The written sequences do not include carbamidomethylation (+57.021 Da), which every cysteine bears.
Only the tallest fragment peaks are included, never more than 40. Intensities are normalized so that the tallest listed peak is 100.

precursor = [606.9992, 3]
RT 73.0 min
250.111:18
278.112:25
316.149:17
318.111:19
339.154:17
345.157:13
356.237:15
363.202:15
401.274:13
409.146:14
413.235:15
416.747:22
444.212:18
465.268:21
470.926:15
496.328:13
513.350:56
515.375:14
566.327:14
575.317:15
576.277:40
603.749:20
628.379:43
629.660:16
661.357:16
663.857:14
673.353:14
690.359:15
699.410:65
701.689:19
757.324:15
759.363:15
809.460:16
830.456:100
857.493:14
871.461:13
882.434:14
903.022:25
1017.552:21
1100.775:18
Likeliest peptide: YGGLQGLLSVMADIRPK selected as M+1 [more likely than not, 80%] or YGGLQ(+0.98)GLLSVMADIRPK [less likely, 5%] or another sequence or form [less likely, 15%]
The 1 Da shift has two readings: isotope or deamidation.
Measured neutral mass: 1817.976 Da (M+1 peak)
Assignments for the leading candidate: y7+ 830.46; y6+ 699.41; y4+ 513.35; y5+ 628.38; b6+ 576.28; b3+ 278.11; y8++ 465.27; int MAD 318.11; y4-NH3+ 496.33; b9-H2O+ 871.46

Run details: Enzymatic digestion was performed using trypsin. The instrument in this experiment was timsTOF Pro.